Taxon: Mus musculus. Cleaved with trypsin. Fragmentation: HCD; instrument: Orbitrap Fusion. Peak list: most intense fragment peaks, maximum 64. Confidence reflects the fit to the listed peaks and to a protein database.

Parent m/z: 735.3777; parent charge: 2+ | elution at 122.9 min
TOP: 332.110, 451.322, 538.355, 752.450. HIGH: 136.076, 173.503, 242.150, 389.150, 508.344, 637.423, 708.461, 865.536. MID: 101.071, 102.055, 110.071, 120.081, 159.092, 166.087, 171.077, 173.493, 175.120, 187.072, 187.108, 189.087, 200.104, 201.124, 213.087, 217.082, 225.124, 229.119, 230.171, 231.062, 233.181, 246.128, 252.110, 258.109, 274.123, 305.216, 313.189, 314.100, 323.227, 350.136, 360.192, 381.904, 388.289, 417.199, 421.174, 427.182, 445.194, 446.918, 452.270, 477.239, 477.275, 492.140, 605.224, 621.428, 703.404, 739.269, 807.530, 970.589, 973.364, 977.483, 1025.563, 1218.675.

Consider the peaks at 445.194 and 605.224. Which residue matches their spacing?
Difference 160.030, in line with cysteine (C) with carbamidomethylation (residue mass 160.031).

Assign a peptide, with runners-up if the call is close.
TDDLC[+57.0215]LDVSK[+304.2071] (99%)

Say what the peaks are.
451.322 -> y1 | 538.355 -> y2 | 637.423 -> y3 | 752.450 -> y4 | 865.536 -> y5 | 1025.563 -> y6 | 217.082 -> b2 | 332.110 -> b3 | 445.194 -> b4 | 605.224 -> b5 | 314.100 -> b3-H2O | 427.182 -> b4-H2O | 189.087 -> a2 | 417.199 -> a4 | 187.108 -> VS internal | 201.124 -> DL-CO internal | 229.119 -> DL internal | 231.062 -> DD internal | 246.128 -> LC[+57.0215]-CO internal | 274.123 -> LC[+57.0215] internal | 389.150 -> DLC[+57.0215] internal | 305.216 -> intact tag

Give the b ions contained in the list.
b2, b3, b4 and b5.

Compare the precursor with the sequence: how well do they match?
Theory gives m/z 735.3775; the error is then +0.3 ppm.

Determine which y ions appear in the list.
y1, y2, y3, y4, y5 and y6.